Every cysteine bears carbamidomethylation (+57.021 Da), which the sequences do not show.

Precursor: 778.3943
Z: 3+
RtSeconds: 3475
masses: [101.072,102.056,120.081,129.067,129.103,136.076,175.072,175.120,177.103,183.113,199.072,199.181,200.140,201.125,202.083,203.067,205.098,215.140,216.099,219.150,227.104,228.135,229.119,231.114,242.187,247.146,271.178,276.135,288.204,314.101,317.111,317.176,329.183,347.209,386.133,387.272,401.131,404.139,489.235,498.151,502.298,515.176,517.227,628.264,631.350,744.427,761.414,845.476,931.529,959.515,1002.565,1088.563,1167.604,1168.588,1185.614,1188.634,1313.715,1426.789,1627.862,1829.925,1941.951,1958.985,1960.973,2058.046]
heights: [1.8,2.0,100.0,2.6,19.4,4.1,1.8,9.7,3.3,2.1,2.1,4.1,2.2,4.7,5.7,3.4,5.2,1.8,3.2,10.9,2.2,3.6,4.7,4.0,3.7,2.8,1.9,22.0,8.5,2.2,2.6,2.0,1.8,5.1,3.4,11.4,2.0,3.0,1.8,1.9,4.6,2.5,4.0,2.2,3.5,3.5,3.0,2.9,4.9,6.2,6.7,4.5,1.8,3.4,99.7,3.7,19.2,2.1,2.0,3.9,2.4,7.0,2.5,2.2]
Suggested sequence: AGFVESDSNLKPENTLEDVLR (0.99)
Modifications: none
Molecular formula: C100H161N27O37
Calculated monoisotopic mass: 2332.1547 Da
Intensity explained: 83%
Backbone bonds with an ion: 17 of 20
Source protein: Inosine-5'-monophosphate dehydrogenase (HMPREF9195_00838, A0AA87TFB7)
Order not shown by the fragments: A1-G2, S6-D7, S8-N9
Interpreted peaks: 175.120: y1, 288.204: y2, 387.272: y3, 502.298: y4, 631.350: y5, 744.427: y6, 845.476: y7, 959.515: y8, 1088.563: y9, 1185.614: y10, 1313.715: y11, 1426.789: y12, 1627.862: y14, 1829.925: y16, 1958.985: y17, 2058.046: y18, 129.067: b2, 276.135: b3, 271.178: y2-NH3, 1167.604: y10-H2O, 1168.588: y10-NH3, 1941.951: y17-NH3, 101.072: a2, 175.072: SD-CO internal, 177.103: GF-CO internal, 200.140: NL-CO internal, 201.125: VE-CO internal, 202.083: SN internal, 203.067: SD internal, 205.098: GF internal, 215.140: TL internal, 216.099: NT internal, 219.150: FV-CO internal, 227.104: PE internal, 228.135: NL internal, 229.119: VE internal, 242.187: LK internal, 247.146: FV internal, 317.111: DSN internal, 329.183: NTL internal, 404.139: SDSN internal, 102.056: immonium E, 120.081: immonium F

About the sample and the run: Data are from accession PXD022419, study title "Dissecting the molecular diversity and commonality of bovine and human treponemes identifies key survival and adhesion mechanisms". Conditions of this sample: material: cell pellet. Digestion enzyme: trypsin. Instrument: Q Exactive.